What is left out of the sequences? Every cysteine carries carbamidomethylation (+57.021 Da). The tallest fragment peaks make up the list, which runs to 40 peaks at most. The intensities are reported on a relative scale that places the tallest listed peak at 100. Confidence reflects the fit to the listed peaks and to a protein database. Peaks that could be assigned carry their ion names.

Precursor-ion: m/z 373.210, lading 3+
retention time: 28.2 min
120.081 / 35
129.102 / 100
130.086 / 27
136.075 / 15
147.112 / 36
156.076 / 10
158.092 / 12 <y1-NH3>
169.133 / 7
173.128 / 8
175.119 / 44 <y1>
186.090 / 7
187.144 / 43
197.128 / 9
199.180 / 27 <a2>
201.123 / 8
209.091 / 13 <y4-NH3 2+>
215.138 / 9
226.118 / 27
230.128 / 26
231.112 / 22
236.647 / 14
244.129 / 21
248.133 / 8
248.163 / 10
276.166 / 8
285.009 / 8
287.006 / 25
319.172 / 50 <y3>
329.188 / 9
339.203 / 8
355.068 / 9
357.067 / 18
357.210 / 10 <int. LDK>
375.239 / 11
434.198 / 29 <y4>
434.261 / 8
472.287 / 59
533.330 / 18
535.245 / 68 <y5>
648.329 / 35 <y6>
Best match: LLDKITN[+0.9840]GSR
How sure: very high
Modifications: deamidation on N7; Elemental formula: C47H84N14O17; Theoretical neutral mass: 1116.6139 Da; Explained intensity: 32%; Backbone bonds with an ion: 5 of 9; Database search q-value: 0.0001; Observed mass: 1116.608 Da; Stretches of unproven order: L1-K4, G8-S9

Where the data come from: Sampled organism(s): Mus musculus. Sample conditions: material: male germ cells; fraction: fraction 3. The sample was digested using trypsin. Fragmentation by HCD; spectra measured on Q Exactive HF.